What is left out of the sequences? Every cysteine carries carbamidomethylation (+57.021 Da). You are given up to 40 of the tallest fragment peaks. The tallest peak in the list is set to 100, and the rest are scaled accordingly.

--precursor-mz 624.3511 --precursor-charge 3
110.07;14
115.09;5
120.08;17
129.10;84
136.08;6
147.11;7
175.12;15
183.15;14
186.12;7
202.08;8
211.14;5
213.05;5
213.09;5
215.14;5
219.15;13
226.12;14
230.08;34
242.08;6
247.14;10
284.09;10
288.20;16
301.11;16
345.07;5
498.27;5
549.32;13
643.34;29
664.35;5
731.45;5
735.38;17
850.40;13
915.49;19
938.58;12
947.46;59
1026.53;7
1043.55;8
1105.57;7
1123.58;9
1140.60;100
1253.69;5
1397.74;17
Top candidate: KVFVGSLPQGSKPEELR
Confidence: 99%
Modifications: none; Chemical formula: C84H139N23O25; Monoisotopic mass: 1870.0312 Da; Precursor error: +0.1 ppm; Cleavages seen: 8 of 16; Measured neutral mass: 1870.031 Da; Order not fixed by the main ion series: K1-V4, G5-S6, G10-K12, P13-E15
Marked peaks:
  120.08 immonium F
  175.12 y1
  211.14 b2-NH3
  288.20 y2
  498.27 int PQGSK
  643.34 y5
  731.45 b7
  915.49 y8
  1026.53 y9-NH3
  1043.55 y9
  1123.58 y10-NH3
  1140.60 y10
  1253.69 y11
  1397.74 y13

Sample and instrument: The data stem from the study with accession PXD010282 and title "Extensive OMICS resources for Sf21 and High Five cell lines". Organisms in this study: Spodoptera frugiperda and Trichoplusia ni. Proteins were digested with trypsin. Charge deconvolution was applied to those fragments whose charge was readable.